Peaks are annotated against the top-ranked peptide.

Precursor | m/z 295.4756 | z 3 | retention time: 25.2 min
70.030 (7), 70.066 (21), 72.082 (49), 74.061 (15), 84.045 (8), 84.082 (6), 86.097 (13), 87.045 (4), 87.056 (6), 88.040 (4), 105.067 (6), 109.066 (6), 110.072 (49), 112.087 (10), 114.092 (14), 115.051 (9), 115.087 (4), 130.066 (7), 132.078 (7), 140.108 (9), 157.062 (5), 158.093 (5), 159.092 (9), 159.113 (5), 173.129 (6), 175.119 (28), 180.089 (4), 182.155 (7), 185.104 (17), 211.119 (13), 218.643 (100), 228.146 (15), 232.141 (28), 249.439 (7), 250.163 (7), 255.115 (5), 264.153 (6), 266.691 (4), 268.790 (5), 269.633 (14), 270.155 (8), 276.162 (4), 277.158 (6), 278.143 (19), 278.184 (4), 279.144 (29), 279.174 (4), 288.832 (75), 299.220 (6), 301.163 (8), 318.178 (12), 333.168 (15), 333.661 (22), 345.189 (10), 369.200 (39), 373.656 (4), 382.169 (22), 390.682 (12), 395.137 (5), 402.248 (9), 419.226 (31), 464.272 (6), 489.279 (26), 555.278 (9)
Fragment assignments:
175.119 y1 +R
232.141 y2 +G
369.200 y3 +H
185.104 y3^2
555.278 y4 +W
278.143 y4^2
158.093 y1-NH3
269.633 y4-NH3^2
333.661 y5-NH3^2
390.682 y6-NH3^2
84.045 imm. Q-NH3
87.056 imm. N
110.072 imm. H
112.087 imm. R-NH3
159.092 imm. W
Peptide candidates:
1. SNQWHGR: 0.85
2. anything else: 0.15
Calculated monoisotopic mass: 883.4049 Da | Precursor mass error: +0.1 ppm | Explained intensity: 30% | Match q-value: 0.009 | Order not shown by the fragments: S1-Q3

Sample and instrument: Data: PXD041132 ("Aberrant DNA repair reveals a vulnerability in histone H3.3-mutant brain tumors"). Origin (species): Homo sapiens. Conditions of this sample: strain: U2OS; material: cells (histone gel bands from total extract). The proteins underwent trypsin digestion. Fragmentation: HCD; instrument: Q Exactive HF.